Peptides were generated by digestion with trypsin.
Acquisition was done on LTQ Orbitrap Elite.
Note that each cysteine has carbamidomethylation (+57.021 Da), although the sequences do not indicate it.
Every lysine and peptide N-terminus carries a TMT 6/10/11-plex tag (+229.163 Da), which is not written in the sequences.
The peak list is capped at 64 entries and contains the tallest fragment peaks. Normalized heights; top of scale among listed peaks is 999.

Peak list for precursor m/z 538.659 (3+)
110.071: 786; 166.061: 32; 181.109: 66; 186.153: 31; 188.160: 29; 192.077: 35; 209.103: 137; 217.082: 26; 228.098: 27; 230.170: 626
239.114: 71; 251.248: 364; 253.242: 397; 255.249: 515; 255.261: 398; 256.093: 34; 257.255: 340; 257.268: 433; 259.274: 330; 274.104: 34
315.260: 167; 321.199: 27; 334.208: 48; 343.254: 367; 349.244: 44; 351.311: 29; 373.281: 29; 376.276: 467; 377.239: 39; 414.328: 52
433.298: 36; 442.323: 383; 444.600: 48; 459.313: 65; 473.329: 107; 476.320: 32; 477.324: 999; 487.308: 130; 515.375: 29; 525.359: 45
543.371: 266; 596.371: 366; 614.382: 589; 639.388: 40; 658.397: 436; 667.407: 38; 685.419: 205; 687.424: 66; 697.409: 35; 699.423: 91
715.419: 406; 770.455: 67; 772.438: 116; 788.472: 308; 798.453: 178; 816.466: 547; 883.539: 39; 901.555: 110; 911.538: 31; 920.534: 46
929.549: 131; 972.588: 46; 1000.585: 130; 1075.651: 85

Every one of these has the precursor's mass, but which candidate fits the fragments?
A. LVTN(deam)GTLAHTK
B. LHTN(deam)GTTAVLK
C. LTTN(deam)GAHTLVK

Answer: A (LVTN(deam)GTLAHTK).

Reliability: confident, 99%
Peak identities: 477.324 (y2), 110.071 (imm(H)), 230.170 (whole tag), 614.382 (y3), 816.466 (b6), 376.276 (y1), 658.397 (b4), 715.419 (b5), 442.323 (b2), 343.254 (b1), 596.371 (y3-H2O), 788.472 (a6), 543.371 (b3), 685.419 (y4), 798.453 (b6-H2O), 315.260 (a1), 209.103 (AH internal), 929.549 (b7), 1000.585 (b8), 901.555 (a7), 239.114 (HT internal), 181.109 (AH-CO internal), 687.424 (a5), 459.313 (y2-H2O), 414.328 (a2), 334.208 (y4-H2O++), 972.588 (a8), 525.359 (b3-H2O), 667.407 (y4-H2O), 697.409 (b5-H2O), 274.104 (TN(deam)G internal), 256.093 (TN(deam)G-H2O internal), 911.538 (b7-H2O), 515.375 (a3), 217.082 (TN(deam) internal)